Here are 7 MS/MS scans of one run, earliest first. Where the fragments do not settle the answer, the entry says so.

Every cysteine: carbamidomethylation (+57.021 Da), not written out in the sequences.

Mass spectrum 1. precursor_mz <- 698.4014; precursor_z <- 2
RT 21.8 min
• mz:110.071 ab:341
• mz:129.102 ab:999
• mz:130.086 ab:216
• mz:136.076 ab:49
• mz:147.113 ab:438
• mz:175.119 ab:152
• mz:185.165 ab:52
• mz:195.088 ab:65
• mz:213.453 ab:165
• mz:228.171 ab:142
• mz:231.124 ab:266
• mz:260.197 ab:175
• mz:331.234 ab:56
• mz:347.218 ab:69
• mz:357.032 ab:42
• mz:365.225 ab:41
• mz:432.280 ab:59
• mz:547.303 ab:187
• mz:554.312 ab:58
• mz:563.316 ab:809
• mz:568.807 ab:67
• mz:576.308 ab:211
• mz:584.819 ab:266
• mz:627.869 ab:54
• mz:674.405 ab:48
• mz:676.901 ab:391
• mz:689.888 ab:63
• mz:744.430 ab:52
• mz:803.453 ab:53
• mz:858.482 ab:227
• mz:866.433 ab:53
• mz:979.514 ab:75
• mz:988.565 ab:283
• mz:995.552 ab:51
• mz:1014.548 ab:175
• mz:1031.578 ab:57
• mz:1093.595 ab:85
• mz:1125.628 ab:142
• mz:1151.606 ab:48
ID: VKHGK(+43.01)EIETAIK (0.45); VK(+43.01)HGKEIETAIK (0.35); (+43.01)-VKHGKEIETAIK (0.05)
The peaks do not settle the modification site.
Measured neutral mass: 1394.788 Da
Explained peaks (top candidate): 147.113 [y_1], 260.197 [y_2], 331.234 [y_3], 432.280 [y_4], 674.405 [y_6], 803.453 [y_7], 1031.578 [y_9], 584.819 [y_10 2+], 228.171 [b_2], 365.225 [b_3], 568.807 [b_10 2+], 129.102 [y_1-H2O], 130.086 [y_1-NH3], 1014.548 [y_9-NH3], 1151.606 [y_10-NH3], 576.308 [y_10-NH3 2+], 347.218 [b_3-H2O], 689.888 [precursor-NH3 2+], 110.071 [imm(H)]

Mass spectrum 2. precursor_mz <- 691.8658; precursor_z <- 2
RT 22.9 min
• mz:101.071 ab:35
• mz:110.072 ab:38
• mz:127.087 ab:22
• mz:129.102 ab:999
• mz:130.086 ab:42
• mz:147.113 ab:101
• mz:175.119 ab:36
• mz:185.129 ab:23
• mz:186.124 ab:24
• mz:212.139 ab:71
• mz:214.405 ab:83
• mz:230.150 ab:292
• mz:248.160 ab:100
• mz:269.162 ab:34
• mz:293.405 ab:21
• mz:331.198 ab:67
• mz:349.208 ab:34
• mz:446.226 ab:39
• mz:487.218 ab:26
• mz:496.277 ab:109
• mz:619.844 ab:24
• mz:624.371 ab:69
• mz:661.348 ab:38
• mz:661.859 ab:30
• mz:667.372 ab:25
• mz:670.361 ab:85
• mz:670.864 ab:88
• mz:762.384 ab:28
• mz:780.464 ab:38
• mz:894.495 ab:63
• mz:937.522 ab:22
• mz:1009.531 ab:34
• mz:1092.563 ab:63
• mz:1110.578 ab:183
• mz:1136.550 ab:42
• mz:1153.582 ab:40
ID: not identified
Measured neutral mass: 1381.717 Da

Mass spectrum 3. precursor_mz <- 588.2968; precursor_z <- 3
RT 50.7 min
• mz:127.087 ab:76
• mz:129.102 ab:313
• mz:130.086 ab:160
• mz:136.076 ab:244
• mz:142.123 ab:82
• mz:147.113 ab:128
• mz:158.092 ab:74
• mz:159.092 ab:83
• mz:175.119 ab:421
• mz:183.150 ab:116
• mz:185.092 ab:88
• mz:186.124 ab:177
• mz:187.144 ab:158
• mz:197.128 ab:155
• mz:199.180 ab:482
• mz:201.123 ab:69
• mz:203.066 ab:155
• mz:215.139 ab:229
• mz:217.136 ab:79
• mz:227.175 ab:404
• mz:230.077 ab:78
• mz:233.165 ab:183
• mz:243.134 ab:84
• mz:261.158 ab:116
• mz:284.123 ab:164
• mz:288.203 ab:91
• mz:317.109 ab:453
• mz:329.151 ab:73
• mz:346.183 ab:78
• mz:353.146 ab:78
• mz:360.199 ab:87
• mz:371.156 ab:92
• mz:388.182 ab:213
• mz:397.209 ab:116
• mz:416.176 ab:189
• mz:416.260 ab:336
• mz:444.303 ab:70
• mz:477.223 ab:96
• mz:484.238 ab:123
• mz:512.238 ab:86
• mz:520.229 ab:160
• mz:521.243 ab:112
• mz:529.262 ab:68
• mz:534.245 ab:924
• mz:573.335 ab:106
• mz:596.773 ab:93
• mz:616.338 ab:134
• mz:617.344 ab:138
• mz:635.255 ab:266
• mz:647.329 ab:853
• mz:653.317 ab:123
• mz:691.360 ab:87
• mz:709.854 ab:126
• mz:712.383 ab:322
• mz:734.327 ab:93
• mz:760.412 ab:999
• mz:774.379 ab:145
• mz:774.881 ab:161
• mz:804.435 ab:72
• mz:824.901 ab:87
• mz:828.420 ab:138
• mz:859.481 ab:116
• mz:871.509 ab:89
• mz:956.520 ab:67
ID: LTELIEQCESDLRR selected as M+1 (0.90)
Mods: only the fixed ones; Formula: C72H124N22O27S; Calculated mass: 1760.8727 Da; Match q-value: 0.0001; Measured neutral mass: 1761.869 Da (M+1 peak)
Explained peaks: 175.119 [y_1], 444.303 [y_3], 596.773 [y_9 2+], 653.317 [y_10 2+], 709.854 [y_11 2+], 774.379 [y_12 2+], 824.901 [y_13 2+], 215.139 [b_2], 158.092 [y_1-NH3], 197.128 [b_2-H2O], 187.144 [a_2], 774.881 [y_12 2+ isotope]

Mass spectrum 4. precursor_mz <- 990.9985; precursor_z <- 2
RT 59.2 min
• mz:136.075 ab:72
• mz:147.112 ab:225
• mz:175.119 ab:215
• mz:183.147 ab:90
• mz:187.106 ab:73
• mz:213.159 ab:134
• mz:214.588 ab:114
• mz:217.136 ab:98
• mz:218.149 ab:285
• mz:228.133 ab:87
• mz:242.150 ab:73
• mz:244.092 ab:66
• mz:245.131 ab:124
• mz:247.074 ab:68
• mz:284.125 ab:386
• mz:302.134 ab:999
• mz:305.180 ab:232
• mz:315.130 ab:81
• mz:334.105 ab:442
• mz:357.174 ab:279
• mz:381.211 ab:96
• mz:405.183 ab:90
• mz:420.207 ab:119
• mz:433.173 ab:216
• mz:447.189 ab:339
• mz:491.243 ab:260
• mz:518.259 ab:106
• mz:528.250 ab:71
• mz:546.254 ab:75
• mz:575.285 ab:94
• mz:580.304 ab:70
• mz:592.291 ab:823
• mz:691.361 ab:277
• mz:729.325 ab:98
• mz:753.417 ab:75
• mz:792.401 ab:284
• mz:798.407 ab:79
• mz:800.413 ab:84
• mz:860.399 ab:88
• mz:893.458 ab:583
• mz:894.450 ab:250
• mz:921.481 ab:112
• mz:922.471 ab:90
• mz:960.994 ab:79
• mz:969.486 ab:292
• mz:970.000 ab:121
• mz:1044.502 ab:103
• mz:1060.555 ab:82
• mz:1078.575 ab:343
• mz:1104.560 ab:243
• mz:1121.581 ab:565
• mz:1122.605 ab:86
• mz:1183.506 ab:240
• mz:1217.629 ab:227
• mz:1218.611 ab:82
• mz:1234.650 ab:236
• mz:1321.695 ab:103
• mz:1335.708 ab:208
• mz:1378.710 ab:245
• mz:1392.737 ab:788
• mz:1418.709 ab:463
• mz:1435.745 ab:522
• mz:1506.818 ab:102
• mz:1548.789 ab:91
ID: VSDMLGGSLGK(+43.01)TTVTADSAK (0.90)
Mods: carbamylation on K11; Formula: C81H141N23O32S; Calculated mass: 1979.9834 Da; Error: -0.5 ppm; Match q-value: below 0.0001; Measured neutral mass: 1979.982 Da
Explained peaks: 147.112 [y_1], 218.149 [y_2], 305.180 [y_3], 420.207 [y_4], 491.243 [y_5], 592.291 [y_6], 691.361 [y_7], 792.401 [y_8], 893.458 [y_9], 1121.581 [y_11], 1234.650 [y_12], 1321.695 [y_13], 1378.710 [y_14], 1435.745 [y_15], 187.106 [b_2], 302.134 [b_3], 433.173 [b_4], 546.254 [b_5], 1104.560 [y_11-NH3], 1217.629 [y_12-NH3], 1418.709 [y_15-NH3], 284.125 [b_3-H2O], 528.250 [b_5-H2O], 729.325 [b_8-H2O], 518.259 [a_5], 217.136 [internal ML-CO], 228.133 [internal LGG], 245.131 [internal ML], 247.074 [internal DM], 334.105 [internal SDM], 447.189 [internal SDML]

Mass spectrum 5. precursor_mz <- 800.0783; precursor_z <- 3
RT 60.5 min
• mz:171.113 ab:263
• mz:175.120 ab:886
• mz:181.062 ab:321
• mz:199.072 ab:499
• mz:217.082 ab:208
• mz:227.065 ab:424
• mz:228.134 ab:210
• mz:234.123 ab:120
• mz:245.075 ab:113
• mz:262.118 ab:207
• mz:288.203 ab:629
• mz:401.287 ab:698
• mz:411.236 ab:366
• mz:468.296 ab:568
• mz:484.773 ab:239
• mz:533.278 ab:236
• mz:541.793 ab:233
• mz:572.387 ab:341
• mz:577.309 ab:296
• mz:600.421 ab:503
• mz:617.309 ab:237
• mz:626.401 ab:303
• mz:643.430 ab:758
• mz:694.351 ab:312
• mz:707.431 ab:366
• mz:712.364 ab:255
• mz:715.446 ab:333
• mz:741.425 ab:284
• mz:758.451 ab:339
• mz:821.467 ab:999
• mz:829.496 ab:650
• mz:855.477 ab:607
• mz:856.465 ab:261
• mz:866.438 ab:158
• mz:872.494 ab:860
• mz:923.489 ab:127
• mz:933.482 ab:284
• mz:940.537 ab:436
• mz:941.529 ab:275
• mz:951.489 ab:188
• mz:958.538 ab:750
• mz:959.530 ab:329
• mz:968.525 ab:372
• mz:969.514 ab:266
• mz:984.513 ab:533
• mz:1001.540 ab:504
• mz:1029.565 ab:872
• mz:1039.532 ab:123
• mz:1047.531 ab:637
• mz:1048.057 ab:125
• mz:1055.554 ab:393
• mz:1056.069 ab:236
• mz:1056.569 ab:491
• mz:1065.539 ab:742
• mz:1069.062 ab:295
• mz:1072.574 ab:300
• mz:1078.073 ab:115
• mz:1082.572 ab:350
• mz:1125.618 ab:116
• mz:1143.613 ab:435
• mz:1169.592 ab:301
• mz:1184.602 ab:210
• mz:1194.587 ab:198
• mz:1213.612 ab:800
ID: EDPTLRPAANFNAENDAK(+43.01)ILR (0.90)
Mods: carbamylation on K18; Formula: C102H164N32O35; Calculated mass: 2397.2037 Da; Error: +3.9 ppm; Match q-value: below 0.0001; Measured neutral mass: 2397.213 Da
Explained peaks: 175.120 [y_1], 288.203 [y_2], 401.287 [y_3], 572.387 [y_4], 643.430 [y_5], 758.451 [y_6], 872.494 [y_7], 1001.540 [y_8], 1072.574 [y_9], 245.075 [b_2], 712.364 [b_6], 951.489 [b_9], 1065.539 [b_10], 533.278 [b_10 2+], 626.401 [y_5-NH3], 741.425 [y_6-NH3], 855.477 [y_7-NH3], 984.513 [y_8-NH3], 1055.554 [y_9-NH3], 1169.592 [y_10-NH3], 969.514 [y_17-H2O 2+], 1069.062 [y_19-NH3 2+], 227.065 [b_2-H2O], 694.351 [b_6-H2O], 933.482 [b_9-H2O], 1047.531 [b_10-H2O], 1194.587 [b_11-H2O], 217.082 [a_2], 234.123 [internal NF-CO], 262.118 [internal NF], 468.296 [internal PTLR]

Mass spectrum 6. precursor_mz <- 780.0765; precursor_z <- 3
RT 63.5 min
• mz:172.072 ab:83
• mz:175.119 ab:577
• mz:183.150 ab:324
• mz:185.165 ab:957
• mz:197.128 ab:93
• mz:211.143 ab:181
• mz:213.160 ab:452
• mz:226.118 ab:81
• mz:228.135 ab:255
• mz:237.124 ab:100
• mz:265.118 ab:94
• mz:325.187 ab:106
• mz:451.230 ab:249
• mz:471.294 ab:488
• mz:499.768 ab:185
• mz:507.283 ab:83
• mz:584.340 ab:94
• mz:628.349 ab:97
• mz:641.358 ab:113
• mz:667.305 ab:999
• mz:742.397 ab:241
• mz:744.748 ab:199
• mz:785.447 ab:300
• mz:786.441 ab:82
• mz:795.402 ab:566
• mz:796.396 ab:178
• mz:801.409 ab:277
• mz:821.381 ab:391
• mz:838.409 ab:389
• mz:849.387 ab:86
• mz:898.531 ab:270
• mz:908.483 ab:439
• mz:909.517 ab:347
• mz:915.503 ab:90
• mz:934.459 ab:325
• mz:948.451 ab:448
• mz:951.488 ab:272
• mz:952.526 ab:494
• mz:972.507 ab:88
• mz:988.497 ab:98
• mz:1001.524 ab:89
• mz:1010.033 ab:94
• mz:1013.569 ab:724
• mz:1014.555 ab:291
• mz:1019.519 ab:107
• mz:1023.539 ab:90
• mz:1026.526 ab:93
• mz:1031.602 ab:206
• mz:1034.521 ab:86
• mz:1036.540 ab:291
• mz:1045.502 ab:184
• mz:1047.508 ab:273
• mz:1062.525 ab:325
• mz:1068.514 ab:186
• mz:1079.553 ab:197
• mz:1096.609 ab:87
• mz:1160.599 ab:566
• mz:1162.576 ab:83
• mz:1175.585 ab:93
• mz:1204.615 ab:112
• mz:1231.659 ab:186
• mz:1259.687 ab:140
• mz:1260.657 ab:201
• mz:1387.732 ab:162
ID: VIVTRSEIDM(+15.99)VQIK(+43.01)SEFER (0.90)
Mods: oxidation on M10 and carbamylation on K14; Formula: C100H168N28O34S; Calculated mass: 2337.1998 Da; Error: +3.3 ppm; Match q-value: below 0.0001; Measured neutral mass: 2337.208 Da
Explained peaks: 175.119 [y_1], 451.230 [y_3], 226.118 [y_3 2+], 667.305 [y_5], 838.409 [y_6], 951.488 [y_7], 1079.553 [y_8], 213.160 [b_2], 785.447 [b_7], 898.531 [b_8], 1013.569 [b_9], 507.283 [b_9 2+], 1160.599 [b_10], 1259.687 [b_11], 1387.732 [b_12], 821.381 [y_6-NH3], 934.459 [y_7-NH3], 1062.525 [y_8-NH3], 742.397 [b_13-NH3 2+], 185.165 [a_2], 228.135 [internal VQ]

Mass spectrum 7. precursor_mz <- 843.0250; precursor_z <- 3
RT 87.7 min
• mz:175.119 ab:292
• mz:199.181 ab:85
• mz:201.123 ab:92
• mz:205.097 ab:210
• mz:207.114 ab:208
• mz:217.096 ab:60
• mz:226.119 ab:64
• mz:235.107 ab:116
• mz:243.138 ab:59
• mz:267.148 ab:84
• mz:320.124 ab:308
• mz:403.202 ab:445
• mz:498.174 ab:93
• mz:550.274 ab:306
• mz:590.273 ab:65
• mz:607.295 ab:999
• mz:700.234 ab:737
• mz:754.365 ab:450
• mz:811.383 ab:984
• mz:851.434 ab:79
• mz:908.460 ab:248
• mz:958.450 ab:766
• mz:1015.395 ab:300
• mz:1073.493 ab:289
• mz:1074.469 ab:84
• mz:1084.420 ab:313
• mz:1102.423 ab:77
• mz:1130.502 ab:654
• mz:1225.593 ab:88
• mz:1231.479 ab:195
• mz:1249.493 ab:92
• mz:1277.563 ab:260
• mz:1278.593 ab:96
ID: SDMGGHDPFASFFGDFGFGFGGGGR selected as M+1 (0.99)
Mods: none; Formula: C115H148N30O34S; Calculated mass: 2525.0495 Da; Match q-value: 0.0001; Measured neutral mass: 2526.053 Da (M+1 peak)
Explained peaks: 175.119 [y_1], 403.202 [y_5], 550.274 [y_6], 607.295 [y_7], 754.365 [y_8], 811.383 [y_9], 958.450 [y_10], 1130.502 [y_12], 1277.563 [y_13], 700.234 [b_7], 1015.395 [b_10], 1102.423 [b_11], 1249.493 [b_12], 590.273 [y_7-NH3], 1084.420 [b_11-H2O], 1231.479 [b_12-H2O], 205.097 [internal FG], 207.114 [internal SF-CO], 217.096 [internal SF-H2O], 235.107 [internal SF], 320.124 [internal FGD]

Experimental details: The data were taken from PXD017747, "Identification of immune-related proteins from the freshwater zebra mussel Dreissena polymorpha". The sample material stems from Dreissena polymorpha. Enzyme: trypsin. Tandem mass spectra were obtained on Q Exactive HF.